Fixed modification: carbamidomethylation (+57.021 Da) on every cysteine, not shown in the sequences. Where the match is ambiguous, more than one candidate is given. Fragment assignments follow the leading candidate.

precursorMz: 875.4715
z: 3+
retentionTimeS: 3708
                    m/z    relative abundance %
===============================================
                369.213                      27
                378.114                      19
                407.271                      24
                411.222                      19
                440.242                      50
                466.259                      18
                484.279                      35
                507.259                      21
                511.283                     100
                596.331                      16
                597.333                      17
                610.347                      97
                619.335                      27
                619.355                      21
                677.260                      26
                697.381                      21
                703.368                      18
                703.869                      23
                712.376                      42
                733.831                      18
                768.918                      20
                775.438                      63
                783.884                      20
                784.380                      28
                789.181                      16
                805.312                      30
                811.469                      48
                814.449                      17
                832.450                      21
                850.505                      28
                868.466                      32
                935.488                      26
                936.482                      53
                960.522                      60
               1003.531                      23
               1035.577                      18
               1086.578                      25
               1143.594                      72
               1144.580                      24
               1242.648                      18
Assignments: b5-H2O = 466.259, b5 = 484.279, b11++ = 597.333, y5 = 619.355, b13-H2O++ = 703.368, b13-NH3++ = 703.869, b13++ = 712.376, b14++ = 768.918, y7 = 775.438, y9 = 960.522, b19++ = 1003.531
Putative peptide: VAELATRPQNIETLQNAGVMSLLR
Probability correct: 85%
Elemental formula: C112H194N34O36S
Monoisotopic mass: 2623.4116 Da
Precursor mass error: -7.2 ppm
Backbone bonds with an ion: 7 of 23
Observed mass: 2623.393 Da
Peptide ends: one end was not made by the enzyme
Stretches of unproven order: V1-A5, T6-I11, E12-T13, N16-A17, G18-V19, M20-R24

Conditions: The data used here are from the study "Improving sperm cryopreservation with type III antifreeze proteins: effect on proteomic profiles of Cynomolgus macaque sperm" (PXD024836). Proteolytic enzyme: trypsin. Instrument: timsTOF Pro.